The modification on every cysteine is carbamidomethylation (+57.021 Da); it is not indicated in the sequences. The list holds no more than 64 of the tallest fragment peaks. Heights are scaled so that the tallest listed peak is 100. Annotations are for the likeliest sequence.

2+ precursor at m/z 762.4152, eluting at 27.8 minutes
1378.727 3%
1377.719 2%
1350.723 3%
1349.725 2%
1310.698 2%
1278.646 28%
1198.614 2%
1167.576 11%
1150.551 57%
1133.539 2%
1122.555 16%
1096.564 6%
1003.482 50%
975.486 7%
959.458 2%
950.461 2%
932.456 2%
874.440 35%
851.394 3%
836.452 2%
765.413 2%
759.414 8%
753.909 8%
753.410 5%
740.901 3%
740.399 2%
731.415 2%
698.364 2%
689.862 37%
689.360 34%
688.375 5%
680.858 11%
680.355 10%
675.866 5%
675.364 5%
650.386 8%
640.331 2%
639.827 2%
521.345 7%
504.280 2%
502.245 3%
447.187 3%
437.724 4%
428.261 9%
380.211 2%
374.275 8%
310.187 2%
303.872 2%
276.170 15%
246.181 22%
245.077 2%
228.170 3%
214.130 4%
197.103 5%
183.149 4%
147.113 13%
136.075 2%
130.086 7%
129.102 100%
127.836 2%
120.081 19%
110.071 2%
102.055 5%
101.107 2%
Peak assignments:
y1 147.113
y2 246.181
y3 374.275
y4 521.345
y5 650.386
y6 765.413
y7 836.452
y9 1096.564
y11 1310.698
b2 214.130
b4 428.261
b6 688.375
b7 759.414
b7++ 380.211
b8 874.440
b8++ 437.724
b9 1003.482
b9++ 502.245
b10 1150.551
b11 1278.646
b11++ 639.827
b12 1377.719
b12++ 689.360
y1-H2O 129.102
y1-NH3 130.086
y2-H2O 228.170
b2-NH3 197.103
b3-NH3 310.187
b12-H2O++ 680.355
a7 731.415
a9 975.486
a10 1122.555
a12 1349.725
parent-H2O++ 753.410
internal DE 245.077
internal FK 276.170
internal PYAD 447.187
internal EFKV 504.280
K immonium 101.107
E immonium 102.055
F immonium 120.081
Y immonium 136.075
b11++ isotope 640.331
b12-H2O++ isotope 680.858
b12++ isotope 689.862
parent-H2O++ isotope 753.909
a12 isotope 1350.723
b12 isotope 1378.727
Suggested sequence: GRLTPYADEFKVK (very strong, 99%)
PTMs: none
Theoretical neutral mass: 1522.8144 Da
Intensity explained: 92%
Measured neutral mass: 1522.816 Da

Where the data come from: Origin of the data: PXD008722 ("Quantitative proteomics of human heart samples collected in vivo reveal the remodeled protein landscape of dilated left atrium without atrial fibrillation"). Origin (species): Homo sapiens. Digested with trypsin. The measurements used Q Exactive as the mass spectrometer and HCD for fragmentation.